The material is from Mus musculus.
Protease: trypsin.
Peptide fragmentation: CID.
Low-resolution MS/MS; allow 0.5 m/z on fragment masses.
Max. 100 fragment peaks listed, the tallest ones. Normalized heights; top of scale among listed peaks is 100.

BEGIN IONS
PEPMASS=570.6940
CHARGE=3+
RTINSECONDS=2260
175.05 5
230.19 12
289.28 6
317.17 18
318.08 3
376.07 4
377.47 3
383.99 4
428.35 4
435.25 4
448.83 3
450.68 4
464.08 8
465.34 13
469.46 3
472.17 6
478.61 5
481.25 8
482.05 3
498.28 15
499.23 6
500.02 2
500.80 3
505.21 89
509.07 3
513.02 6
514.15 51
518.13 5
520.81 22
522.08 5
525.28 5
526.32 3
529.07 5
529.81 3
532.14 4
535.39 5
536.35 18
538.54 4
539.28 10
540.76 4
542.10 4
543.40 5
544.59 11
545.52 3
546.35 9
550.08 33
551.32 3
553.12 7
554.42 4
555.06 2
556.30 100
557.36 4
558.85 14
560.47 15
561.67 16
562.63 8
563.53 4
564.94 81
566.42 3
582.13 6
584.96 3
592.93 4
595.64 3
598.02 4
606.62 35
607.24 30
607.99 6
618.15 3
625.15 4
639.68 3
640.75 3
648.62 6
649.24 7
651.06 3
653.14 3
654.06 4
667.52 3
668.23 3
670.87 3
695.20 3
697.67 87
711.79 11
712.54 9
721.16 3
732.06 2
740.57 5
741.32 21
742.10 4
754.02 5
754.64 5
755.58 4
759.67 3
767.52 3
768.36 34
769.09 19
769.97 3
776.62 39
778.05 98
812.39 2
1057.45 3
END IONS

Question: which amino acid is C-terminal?
Arginine, symbol R.

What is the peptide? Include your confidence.
(+229.16)-SPPAATTK(+229.16)PLLR (very strong)

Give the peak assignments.
175.05 y1, 498.28 y4, 697.67 y11^2+, 465.34 y11^3+, 317.17 b1, 606.62 b8^2+, 711.79 b10^2+, 768.36 b11^2+, 481.25 y4-NH3, 520.81 y7-NH3^2+ or y7-H2O^2+, 499.23 y4 M+1

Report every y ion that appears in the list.
y1, y4 and y11.

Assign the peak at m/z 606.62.
m/z 606.62, ion b8^2+, the first 8 residues (SPPAATTK), charge 2+.

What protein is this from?
Membrane progesterone receptor epsilon (Paqr9, Q6TCG2), residues 33 to 44.

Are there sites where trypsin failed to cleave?
Missed cleavages: none.